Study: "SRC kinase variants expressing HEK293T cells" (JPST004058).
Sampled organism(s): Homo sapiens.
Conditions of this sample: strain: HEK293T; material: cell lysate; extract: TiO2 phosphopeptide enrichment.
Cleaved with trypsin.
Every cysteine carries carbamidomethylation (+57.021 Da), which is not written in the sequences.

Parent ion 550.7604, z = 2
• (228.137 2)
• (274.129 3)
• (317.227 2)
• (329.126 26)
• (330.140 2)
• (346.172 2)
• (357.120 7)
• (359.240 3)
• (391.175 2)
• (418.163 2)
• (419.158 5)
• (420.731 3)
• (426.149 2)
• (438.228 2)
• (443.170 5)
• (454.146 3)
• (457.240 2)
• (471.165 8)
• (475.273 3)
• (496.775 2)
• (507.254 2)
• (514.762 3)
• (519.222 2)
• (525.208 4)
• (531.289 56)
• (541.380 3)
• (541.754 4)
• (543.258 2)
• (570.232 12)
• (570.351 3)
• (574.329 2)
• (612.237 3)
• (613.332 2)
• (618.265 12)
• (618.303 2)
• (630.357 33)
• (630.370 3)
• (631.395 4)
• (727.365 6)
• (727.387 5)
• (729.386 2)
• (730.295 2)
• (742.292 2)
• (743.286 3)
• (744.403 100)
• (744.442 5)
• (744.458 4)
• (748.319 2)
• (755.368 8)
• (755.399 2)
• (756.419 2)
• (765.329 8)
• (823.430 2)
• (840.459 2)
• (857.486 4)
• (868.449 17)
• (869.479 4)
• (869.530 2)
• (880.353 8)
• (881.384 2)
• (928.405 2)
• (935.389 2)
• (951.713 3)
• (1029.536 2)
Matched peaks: 329.126 is a2, 357.120 is b2, 359.240 is y3, 420.731 is y8-17^2, 443.170 is a3, 457.240 is y4-17, 471.165 is b3, 531.289 is y5, 541.754 is precursor-18^2, 570.232 is b4, 613.332 is y6-17, 630.357 is y6, 744.403 is y7, 840.459 is y8-17, 857.486 is y8
Possible sequences:
1. Y(ph)INVGDLAR: 0.99
PTMs: phosphorylation on Y1 | Molecular formula: C45H74N13O17P | Precursor mass error: -0.1 ppm | Explained intensity: 61% | Backbone bonds with an ion: 5 of 8 | Precursor neutral mass: 1099.506 Da